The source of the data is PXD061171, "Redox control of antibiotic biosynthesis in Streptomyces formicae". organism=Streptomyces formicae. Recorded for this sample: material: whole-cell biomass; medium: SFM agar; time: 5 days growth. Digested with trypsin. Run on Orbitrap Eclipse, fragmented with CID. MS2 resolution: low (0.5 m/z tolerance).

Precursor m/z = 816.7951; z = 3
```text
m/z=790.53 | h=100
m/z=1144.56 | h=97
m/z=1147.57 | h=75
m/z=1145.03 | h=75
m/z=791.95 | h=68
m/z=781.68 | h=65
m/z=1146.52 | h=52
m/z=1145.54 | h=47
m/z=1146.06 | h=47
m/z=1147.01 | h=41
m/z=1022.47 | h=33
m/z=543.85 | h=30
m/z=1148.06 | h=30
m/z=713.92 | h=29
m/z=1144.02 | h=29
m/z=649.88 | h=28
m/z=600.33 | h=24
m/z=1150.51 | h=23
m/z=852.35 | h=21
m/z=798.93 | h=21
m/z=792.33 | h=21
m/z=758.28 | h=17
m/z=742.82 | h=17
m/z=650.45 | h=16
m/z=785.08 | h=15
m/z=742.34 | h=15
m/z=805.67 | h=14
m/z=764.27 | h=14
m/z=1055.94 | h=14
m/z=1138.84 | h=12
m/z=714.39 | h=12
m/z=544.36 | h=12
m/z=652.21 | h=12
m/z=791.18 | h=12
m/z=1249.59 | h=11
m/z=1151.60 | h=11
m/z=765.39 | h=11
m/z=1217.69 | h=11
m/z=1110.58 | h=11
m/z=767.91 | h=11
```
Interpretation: [TMTpro]-GK[TMTpro]YEIVQGLSINEFSR, 99%
PTMs: a TMTpro tag on the N-terminus and a TMTpro tag on K2
Calculated mass: 2447.3670 Da
Precursor error: -1.4 ppm
Matched intensity: 22%
Bond coverage: 7 of 15
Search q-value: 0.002
Species: Streptomyces formicae
Observed mass: 2447.363 Da
Stretches of unproven order: G1-E4, S10-I11, N12-R16
Labelled peaks: 543.85 -> b4++; 600.33 -> b5++; 649.88 -> b6++; 652.21 -> y5; 713.92 -> b7++; 742.82 -> b8++; 798.93 -> b9++; 852.35 -> y7; 1022.47 -> y9; 1150.51 -> y10; 1151.60 -> y10 iso1; 1249.59 -> y11